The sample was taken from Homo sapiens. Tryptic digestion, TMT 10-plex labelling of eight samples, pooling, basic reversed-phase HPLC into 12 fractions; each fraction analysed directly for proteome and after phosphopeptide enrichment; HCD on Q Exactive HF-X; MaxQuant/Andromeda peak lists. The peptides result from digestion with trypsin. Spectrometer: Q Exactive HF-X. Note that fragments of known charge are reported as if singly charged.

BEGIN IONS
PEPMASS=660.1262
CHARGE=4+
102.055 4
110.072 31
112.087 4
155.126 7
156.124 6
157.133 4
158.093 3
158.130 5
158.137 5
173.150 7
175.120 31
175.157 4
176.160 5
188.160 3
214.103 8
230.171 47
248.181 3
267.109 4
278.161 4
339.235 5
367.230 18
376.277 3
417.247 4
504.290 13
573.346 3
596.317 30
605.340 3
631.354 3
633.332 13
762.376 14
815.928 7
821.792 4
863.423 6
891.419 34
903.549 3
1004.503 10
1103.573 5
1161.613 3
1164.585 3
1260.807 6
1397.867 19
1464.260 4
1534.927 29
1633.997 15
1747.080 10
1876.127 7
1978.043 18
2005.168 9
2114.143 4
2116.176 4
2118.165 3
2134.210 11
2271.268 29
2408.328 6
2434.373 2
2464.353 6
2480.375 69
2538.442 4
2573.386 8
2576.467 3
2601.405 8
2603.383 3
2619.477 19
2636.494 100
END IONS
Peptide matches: {"[TMT6plex]-HHEEEIVHHK[TMT6plex]K[TMT6plex]EIER": "confident, 99%"}
PTMs: a TMT 6/10/11-plex tag on the N-terminus, a TMT 6/10/11-plex tag on K10 and a TMT 6/10/11-plex tag on K11; Theoretical neutral mass: 2636.4756 Da; Matched intensity: 51%; Backbone bonds with an ion: 12 of 14; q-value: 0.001; Precursor neutral mass: 2636.476 Da; Stretches of unproven order: K11-E12, I13-E14
Marked peaks:
y1	175.120
y3	417.247
y5	903.549
y6	1260.807
y7	1397.867
y8	1534.927
y9	1633.997
y10	1747.080
y11	1876.127
y12	2005.168
y13	2134.210
y14	2271.268
b1	367.230
b2	504.290
b3	633.332
b4	762.376
b5	891.419
b6	1004.503
b7	1103.573
b14^3	821.792
y1-17	158.093
a1	339.235
a3	605.340
a5	863.423
int(HE)	267.109
immonium E	102.055
immonium H	110.072
immonium R-17	112.087
intact tag	230.171